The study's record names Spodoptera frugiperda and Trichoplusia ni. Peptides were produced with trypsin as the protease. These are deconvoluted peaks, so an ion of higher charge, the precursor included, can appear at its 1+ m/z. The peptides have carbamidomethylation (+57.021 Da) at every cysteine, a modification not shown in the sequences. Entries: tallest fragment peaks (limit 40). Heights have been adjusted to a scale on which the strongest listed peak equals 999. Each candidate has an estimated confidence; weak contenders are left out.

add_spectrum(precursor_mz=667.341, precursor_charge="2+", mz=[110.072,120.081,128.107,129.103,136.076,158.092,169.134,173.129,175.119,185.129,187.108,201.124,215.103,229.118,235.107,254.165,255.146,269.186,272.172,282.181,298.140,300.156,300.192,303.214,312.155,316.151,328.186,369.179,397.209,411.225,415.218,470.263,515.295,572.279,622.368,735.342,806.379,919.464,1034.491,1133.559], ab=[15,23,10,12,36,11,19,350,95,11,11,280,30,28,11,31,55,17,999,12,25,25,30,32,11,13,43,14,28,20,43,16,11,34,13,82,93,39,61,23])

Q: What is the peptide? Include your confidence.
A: SLVDLAYANDPR (99%)

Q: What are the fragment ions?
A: 136.076: imm(Y); 158.092: y1-NH3; 173.129: a2; 175.119: y1; 185.129: int. LA; 187.108: int. VD-CO; 201.124: b2; 215.103: int. VD; 229.118: int. DL; 235.107: int. AY; 255.146: y2-NH3; 272.172: y2; 282.181: b3-H2O; 300.156: int. DLA; 300.192: b3; 328.186: int. LVD; 397.209: b4-H2O; 415.218: b4; 572.279: y5; 735.342: y6; 806.379: y7; 919.464: y8; 1034.491: y9; 1133.559: y10

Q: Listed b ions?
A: b2, b3 and b4.

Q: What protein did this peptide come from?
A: DnaJ homolog subfamily C member 2 (SFRICE003487.2, A0A2H1VI51, Spodoptera frugiperda), residues 259 to 270 (shared; other genes: 1).

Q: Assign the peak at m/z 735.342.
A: m/z: 735.342 | Ion: y6 | Description: the last 6 residues (YANDPR), charge 1+